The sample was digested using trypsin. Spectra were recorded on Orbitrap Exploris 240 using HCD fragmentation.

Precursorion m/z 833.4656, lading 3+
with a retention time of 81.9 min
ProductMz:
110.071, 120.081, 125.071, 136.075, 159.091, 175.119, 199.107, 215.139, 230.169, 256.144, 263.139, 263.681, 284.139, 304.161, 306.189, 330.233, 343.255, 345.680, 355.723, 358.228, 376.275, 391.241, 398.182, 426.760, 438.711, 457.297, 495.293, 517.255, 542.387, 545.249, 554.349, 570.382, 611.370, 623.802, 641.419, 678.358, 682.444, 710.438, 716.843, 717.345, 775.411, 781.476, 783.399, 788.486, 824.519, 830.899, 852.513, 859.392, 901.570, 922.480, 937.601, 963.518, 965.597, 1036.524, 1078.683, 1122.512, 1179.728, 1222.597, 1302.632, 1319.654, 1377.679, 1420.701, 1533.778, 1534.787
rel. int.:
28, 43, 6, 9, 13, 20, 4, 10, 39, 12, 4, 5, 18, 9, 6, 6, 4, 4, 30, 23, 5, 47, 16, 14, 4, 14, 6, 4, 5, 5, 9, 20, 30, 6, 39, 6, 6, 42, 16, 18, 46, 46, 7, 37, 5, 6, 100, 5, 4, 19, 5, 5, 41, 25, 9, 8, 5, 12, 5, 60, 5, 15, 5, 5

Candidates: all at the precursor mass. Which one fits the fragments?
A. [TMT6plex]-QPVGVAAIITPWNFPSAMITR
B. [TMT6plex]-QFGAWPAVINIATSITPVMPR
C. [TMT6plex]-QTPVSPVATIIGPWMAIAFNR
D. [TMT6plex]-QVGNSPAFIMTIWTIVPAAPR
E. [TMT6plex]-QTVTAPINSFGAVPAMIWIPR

The answer is A. Ion matches (b and y): 18 for A, 2 for B, 3 for C, 3 for D and 2 for E.

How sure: very strong
Peaks accounted for: 175.119 [y1], 678.358 [y6], 775.411 [y7], 922.480 [y8], 1036.524 [y9], 1222.597 [y10], 1319.654 [y11], 1420.701 [y12], 1533.778 [y13], 358.228 [b1], 554.349 [b3], 611.370 [b4], 710.438 [b5], 781.476 [b6], 852.513 [b7], 965.597 [b8], 1078.683 [b9], 1179.728 [b10], 1302.632 [y11-NH3], 330.233 [a1], 682.444 [a5], 824.519 [a7], 937.601 [a8], 199.107 [internal TP], 215.139 [internal IT], 256.144 [internal PW-CO], 284.139 [internal PW], 398.182 [internal PWN], 495.293 [internal PVGVAA], 545.249 [internal PWNF], 120.081 [immonium F], 159.091 [immonium W], 230.169 [cleaved tag], 1534.787 [y13 isotope]
Probably mixed in: [TMT6plex]-LNLAFIANLFNK[TMT6plex]YPALHK[TMT6plex]PENQDIDWGALEGETREER, 6+, precursor 834.12. Ions: 304.161 [y2], 457.297 [b2], 570.382 [b3], 641.419 [b4], 788.486 [b5], 901.570 [b6]